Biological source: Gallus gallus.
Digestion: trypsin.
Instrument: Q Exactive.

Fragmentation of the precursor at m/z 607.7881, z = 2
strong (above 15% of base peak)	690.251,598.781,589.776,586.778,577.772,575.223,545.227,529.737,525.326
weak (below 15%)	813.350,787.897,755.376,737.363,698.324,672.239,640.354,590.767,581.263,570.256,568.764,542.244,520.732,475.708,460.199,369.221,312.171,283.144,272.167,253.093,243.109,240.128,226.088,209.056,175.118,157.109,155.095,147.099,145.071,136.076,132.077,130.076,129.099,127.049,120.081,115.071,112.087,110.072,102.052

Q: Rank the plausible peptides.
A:
- RGMDDDRPPR - 0.99

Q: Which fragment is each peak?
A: 112.09 -> R-NH3 immonium, 157.11 -> y1-H2O, 175.12 -> y1, 272.17 -> y2, 312.17 -> y5-NH3(2+), 369.22 -> y3, 460.20 -> b4, 520.73 -> b9(2+), 525.33 -> y4, 529.74 -> y9(2+), 575.22 -> b5, 598.78 -> precursor-H2O(2+), 640.35 -> y5, 672.24 -> b6-H2O, 690.25 -> b6, 737.36 -> y6-H2O, 755.38 -> y6